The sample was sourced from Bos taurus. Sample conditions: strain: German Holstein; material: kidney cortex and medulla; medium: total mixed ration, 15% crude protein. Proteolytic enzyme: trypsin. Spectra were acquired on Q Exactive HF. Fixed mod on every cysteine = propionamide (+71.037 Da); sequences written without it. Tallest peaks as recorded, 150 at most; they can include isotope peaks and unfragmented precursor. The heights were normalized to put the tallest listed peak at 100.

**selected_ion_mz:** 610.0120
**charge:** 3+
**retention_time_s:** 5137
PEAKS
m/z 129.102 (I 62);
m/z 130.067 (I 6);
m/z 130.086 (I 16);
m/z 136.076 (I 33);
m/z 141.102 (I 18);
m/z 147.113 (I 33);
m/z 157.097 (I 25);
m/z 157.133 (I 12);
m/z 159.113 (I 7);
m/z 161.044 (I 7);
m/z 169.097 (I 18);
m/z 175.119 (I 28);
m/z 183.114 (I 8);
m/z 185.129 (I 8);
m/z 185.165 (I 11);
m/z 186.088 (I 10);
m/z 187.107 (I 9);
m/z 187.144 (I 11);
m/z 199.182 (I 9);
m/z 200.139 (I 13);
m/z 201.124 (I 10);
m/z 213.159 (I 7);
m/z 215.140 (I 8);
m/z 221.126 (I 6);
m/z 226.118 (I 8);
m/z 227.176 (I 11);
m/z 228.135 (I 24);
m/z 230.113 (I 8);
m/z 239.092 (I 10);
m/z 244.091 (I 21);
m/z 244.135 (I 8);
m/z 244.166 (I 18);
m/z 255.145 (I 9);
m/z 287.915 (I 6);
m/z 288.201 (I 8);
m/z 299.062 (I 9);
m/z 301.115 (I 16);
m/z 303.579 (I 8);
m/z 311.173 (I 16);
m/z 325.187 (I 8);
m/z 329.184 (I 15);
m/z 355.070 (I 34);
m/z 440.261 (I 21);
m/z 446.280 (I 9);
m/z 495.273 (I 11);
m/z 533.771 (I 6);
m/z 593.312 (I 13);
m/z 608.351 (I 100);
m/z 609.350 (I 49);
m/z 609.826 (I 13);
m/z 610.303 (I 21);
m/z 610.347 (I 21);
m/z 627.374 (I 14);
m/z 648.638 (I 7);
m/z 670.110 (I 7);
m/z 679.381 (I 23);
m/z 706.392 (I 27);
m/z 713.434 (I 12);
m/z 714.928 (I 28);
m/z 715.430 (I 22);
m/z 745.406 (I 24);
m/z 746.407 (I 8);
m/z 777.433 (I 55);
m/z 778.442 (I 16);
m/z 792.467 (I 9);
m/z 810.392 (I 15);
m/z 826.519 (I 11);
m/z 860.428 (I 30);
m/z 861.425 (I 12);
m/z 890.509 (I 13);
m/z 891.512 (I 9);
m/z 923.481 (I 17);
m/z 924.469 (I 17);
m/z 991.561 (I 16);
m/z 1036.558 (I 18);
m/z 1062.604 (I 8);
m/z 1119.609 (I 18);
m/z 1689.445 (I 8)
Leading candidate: YPHAAVNGLLLAPAPAPR (fairly high)
Mass error: -0.7 ppm | Bond coverage: 7 of 17 | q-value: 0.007 | Neutral mass: 1827.014 Da | Order not fixed by the main ion series: Y1-G8, P13-A14, P15-P17
Fragment annotation: {"136.076": "immonium Y", "175.119": "y1+", "255.145": "y2-NH3+", "440.261": "y4+", "608.351": "y6+", "609.350": "y6+ 13C", "679.381": "y7+", "792.467": "y8+", "810.392": "b8+", "923.481": "b9+", "1036.558": "b10+"}